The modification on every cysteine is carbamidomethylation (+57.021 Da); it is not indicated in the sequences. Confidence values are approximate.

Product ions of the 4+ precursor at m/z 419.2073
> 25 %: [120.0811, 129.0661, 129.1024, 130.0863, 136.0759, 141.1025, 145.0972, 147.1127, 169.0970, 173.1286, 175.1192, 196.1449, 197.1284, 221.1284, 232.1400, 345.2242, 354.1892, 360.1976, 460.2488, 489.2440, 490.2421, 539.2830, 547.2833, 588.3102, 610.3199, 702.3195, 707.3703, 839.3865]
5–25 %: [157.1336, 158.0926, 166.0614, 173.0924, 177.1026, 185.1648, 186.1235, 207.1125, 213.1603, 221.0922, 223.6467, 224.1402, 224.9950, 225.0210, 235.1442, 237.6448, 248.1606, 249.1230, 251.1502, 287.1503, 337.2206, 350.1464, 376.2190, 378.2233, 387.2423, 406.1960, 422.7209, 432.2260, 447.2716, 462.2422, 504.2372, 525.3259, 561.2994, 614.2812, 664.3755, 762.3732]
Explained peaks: 147.1127 y1; 248.1606 y2; 376.2190 y4; 539.2830 y5; 610.3199 y6; 707.3703 y7; 354.1892 y7++; 422.7209 y8++; 129.0661 b2; 129.1024 y1-H2O; 130.0863 y1-NH3; 350.1464 internal PDH; 490.2421 internal FRGE; 120.0811 immonium F; 136.0759 immonium Y
Ranked matches:
#1 GAFRGEPDHPAYGATK, 99%
PTMs: none
Theoretical neutral mass: 1672.7958 Da
Error: +2.6 ppm
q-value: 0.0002
From protein: SDR family oxidoreductase (OGH68_08230, A0ABY6I6V9)
Residues: 149-164
Organism: Streptomyces peucetius
Observed mass: 1672.800 Da

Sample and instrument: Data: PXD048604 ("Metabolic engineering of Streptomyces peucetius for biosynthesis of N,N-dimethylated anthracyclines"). The sample was prepared from Streptomyces peucetius subsp. caesius. Enzyme used for proteolysis: trypsin. Which instrument and fragmentation? Q Exactive HF and HCD.